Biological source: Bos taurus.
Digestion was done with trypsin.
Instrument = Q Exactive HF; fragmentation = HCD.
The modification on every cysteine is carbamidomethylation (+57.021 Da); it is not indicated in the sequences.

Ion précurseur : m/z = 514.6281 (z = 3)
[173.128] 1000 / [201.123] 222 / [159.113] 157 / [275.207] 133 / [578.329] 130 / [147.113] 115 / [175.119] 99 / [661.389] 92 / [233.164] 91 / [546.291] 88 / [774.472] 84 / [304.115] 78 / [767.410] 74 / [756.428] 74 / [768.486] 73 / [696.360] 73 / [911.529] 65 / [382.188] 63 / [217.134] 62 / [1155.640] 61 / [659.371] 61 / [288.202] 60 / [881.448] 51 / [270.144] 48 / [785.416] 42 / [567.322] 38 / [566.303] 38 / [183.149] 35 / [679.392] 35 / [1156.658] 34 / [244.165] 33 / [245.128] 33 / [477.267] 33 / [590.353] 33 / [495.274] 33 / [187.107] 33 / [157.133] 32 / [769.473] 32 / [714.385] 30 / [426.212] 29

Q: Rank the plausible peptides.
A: TVSVPFHLALSDKK (99%)

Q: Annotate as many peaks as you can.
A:
y1	147.113
y2	275.207
y4	477.267
y5	590.353
y6	661.389
y7	774.472
y8	911.529
y10 2+	578.329
b2	201.123
y3-NH3 2+	187.107
b3-H2O	270.144
a2	173.128
internal PF-CO	217.134
internal PF	245.128
internal PFH	382.188
internal PFHL	495.274
internal PFHLAL	679.392

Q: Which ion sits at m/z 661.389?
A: m/z 661.389 is assigned as y6, that is, the last 6 residues (ALSDKK), charge 1+.

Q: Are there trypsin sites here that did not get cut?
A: Yes; the enzyme missed 1, after K13.

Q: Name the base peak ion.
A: That's a2 at m/z 173.128, in other words the first 2 residues (TV), charge 1+, minus CO.

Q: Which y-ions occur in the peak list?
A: y1, y2, y4, y5, y6, y7, y8 and y10.